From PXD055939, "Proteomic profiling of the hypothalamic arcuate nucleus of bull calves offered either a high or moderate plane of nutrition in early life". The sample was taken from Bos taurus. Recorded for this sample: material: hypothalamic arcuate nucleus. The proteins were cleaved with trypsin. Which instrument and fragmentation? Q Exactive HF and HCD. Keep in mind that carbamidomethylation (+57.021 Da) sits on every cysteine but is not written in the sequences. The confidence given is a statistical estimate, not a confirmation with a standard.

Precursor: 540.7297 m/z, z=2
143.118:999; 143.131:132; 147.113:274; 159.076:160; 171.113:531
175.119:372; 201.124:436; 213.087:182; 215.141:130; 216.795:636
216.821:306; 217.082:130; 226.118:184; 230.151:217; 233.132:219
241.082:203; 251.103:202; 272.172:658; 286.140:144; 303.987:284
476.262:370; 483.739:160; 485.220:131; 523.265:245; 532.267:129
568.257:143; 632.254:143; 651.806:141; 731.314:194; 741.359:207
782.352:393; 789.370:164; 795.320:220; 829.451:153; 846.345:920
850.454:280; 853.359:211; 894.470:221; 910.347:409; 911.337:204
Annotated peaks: 143.118 = a2 | 171.113 = b2 | 175.119 = y1 | 286.140 = b3 | 485.220 = y3 | 568.257 = y4-CH4SO | 632.254 = y4 | 731.314 = y5-CH4SO | 795.320 = y5 | 846.345 = y6-CH4SO | 910.347 = y6
Leading candidate: AVDYM(ox)YM(ox)R (0.99)
Monoisotopic mass: 1079.4416 Da
Intensity explained: 37%
From protein: Prostaglandin reductase-3 (PTGR3, Q24K16)
Location: 352-359
Organism: Bos taurus
Observed mass: 1079.445 Da
Residues whose order the peaks leave open: A1-V2, Y6-M7